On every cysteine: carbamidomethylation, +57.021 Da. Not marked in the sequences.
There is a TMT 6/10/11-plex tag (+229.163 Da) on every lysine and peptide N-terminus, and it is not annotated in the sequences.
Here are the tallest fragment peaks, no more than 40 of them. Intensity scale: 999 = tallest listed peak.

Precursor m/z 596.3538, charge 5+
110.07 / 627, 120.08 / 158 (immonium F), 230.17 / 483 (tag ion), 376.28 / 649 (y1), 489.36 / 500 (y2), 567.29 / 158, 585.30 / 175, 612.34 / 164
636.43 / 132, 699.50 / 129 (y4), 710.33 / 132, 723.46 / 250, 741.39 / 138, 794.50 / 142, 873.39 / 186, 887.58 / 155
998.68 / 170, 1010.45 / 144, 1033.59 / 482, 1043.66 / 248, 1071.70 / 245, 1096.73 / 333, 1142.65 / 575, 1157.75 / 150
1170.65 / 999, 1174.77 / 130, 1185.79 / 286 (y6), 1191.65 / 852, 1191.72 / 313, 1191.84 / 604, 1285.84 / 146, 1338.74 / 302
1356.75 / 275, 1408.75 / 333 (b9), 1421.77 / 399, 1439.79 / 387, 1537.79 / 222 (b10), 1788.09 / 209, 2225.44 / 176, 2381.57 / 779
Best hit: EGKQFSSADEAALKEPIIK
Confidence: highly likely, 90%
PTMs: only the fixed ones; Formula: C123[13C]16H229N27[15N]4O39; Calculated mass: 2976.7307 Da; Measured neutral mass: 2976.733 Da; Residues whose order the peaks leave open: E1-D9, A11-L13, K14-E15, P16-I17

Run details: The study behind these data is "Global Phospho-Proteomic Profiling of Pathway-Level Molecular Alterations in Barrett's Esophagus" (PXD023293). The sample was obtained from Homo sapiens. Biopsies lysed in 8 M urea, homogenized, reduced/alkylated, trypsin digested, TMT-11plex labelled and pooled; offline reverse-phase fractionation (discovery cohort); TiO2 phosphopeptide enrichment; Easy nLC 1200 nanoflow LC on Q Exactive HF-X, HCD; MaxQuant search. Sample conditions: material: esophageal biopsy; multiplexed: Barrett's esophagus, paired adjacent normal and non-Barrett's control biopsies. The digesting enzyme was trypsin. Instrument = Q Exactive HF-X. These are deconvoluted peaks, so an ion of higher charge, the precursor included, can appear at its 1+ m/z.